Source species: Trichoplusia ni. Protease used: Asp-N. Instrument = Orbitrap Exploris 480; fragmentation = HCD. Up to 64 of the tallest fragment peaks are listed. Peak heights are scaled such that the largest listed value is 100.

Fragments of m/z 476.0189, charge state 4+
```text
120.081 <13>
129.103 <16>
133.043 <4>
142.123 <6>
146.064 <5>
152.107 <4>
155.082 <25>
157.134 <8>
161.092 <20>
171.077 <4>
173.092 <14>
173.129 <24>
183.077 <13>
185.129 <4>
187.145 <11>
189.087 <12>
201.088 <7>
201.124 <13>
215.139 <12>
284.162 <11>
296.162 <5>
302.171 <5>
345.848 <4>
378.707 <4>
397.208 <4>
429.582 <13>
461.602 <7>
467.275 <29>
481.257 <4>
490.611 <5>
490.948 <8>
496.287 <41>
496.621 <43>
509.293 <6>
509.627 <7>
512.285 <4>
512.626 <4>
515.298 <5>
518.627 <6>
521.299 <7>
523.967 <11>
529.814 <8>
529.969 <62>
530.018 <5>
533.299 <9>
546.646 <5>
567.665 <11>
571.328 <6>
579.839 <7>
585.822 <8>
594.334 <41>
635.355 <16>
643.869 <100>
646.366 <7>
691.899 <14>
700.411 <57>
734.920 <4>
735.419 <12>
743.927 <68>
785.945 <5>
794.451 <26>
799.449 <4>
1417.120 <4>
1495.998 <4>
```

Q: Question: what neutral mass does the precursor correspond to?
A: The expression (m/z − 1.00728) × 4 evaluates to 1900.046 Da.

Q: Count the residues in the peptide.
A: Number of residues: 16.

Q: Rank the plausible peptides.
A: EALTSLVERKQKTRNQ
Certainty: 99%

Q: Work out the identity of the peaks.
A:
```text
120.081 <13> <?>
129.103 <16> <?>
133.043 <4> <?>
142.123 <6> <?>
146.064 <5> <?>
152.107 <4> <?>
155.082 <25> <?>
157.134 <8> <int AL-CO>
161.092 <20> <int TS-CO>
171.077 <4> <int TS-H2O>
173.092 <14> <a2>
173.129 <24> <int SL-CO>
183.077 <13> <b2-H2O>
185.129 <4> <int AL>
187.145 <11> <int LT-CO>
189.087 <12> <int TS>
201.088 <7> <b2>
201.124 <13> <int SL>
215.139 <12> <int LT>
284.162 <11> <int LTS-H2O>
296.162 <5> <b3-H2O>
302.171 <5> <int LTS>
345.848 <4> <?>
378.707 <4> <y6-H2O^2+>
397.208 <4> <b4-H2O>
429.582 <13> <y10^3+>
461.602 <7> <?>
467.275 <29> <y11^3+>
481.257 <4> <?>
490.611 <5> <?>
490.948 <8> <?>
496.287 <41> <y12^3+>
496.621 <43> <y12^3+ 13C>
509.293 <6> <?>
509.627 <7> <?>
512.285 <4> <?>
512.626 <4> <?>
515.298 <5> <?>
518.627 <6> <?>
521.299 <7> <y8-NH3^2+>
523.967 <11> <?>
529.814 <8> <y8^2+>
529.969 <62> <y13^3+>
530.018 <5> <?>
533.299 <9> <?>
546.646 <5> <?>
567.665 <11> <y14^3+>
571.328 <6> <?>
579.839 <7> <?>
585.822 <8> <y9-NH3^2+>
594.334 <41> <y9^2+>
635.355 <16> <y10-NH3^2+>
643.869 <100> <y10^2+>
646.366 <7> <y5>
691.899 <14> <y11-NH3^2+>
700.411 <57> <y11^2+>
734.920 <4> <y12-H2O^2+>
735.419 <12> <y12-NH3^2+>
743.927 <68> <y12^2+>
785.945 <5> <y13-NH3^2+>
794.451 <26> <y13^2+>
799.449 <4> <?>
1417.120 <4> <?>
1495.998 <4> <?>
```

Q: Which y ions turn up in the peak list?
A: y5, y8, y9, y10, y11, y12, y13 and y14.

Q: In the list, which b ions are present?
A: b2.